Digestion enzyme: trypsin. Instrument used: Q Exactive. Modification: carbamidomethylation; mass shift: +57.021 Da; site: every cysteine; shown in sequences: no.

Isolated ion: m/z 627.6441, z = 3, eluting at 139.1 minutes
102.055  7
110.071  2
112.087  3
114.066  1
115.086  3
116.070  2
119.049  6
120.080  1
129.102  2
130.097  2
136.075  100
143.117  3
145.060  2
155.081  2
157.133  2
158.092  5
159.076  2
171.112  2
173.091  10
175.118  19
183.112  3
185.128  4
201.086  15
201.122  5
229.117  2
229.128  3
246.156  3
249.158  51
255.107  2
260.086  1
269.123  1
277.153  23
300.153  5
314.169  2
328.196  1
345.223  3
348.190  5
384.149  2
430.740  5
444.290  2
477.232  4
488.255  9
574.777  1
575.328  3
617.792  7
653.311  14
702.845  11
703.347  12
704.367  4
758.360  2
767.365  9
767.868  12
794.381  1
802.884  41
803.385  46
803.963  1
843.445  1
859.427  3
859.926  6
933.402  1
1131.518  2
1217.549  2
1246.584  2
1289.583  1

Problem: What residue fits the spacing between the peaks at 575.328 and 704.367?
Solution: The step is 129.039; glutamate (E) has residue mass 129.043 and matches it.

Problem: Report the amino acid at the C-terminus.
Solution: R = arginine.

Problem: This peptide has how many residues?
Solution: The peptide has 17 residues.

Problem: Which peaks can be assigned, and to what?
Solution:
m/z 175.118: y1 +R
m/z 246.156: y2 +A
m/z 345.223: y3 +V
m/z 444.290: y4 +V
m/z 575.328: y5 +M
m/z 704.367: y6 +E
m/z 430.740: y7++ +R
m/z 488.255: y8++ +D
m/z 617.792: y11++ +SGD
m/z 653.311: y12++ +A
m/z 702.845: y13++ +V
m/z 767.365: y14++ +E
m/z 802.884: y15++ +A
m/z 859.427: y16++ +L
m/z 277.153: b2 +YL
m/z 348.190: b3 +A
m/z 477.232: b4 +E
m/z 158.092: y1-NH3
m/z 229.128: y2-NH3
m/z 328.196: y3-NH3
m/z 843.445: y7-NH3
m/z 1217.549: y11-NH3
m/z 758.360: y14-H2O++
m/z 249.158: a2
m/z 143.117: internal VA-CO
m/z 145.060: internal SG
m/z 157.133: internal LA-CO
m/z 159.076: internal AS
m/z 171.112: internal VA
m/z 173.091: internal AE-CO
m/z 185.128: internal LA
m/z 201.086: internal AE
m/z 201.122: internal EV-CO
m/z 229.117: internal EV
m/z 260.086: internal SGD
m/z 300.153: internal AEV
m/z 314.169: internal LAE
m/z 102.055: E immonium
m/z 112.087: R-NH3 immonium
m/z 136.075: Y immonium
m/z 703.347: y13++ M+1
m/z 767.868: y14++ M+1
m/z 803.385: y15++ M+1

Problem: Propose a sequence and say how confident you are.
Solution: YLAEVASGDDREMVVAR (99%)

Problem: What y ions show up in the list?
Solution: y1, y2, y3, y4, y5, y6, y7, y8, y11, y12, y13, y14, y15 and y16.

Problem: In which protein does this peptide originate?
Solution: 14-3-3-like protein 2, putative (Bm4259, A0A1P6C0L3), residues 129 to 145 (shared; other genes: 1).

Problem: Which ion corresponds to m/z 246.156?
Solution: The peak at m/z 246.156 is the ion y2, which here means the last 2 residues (AR), charge 1+.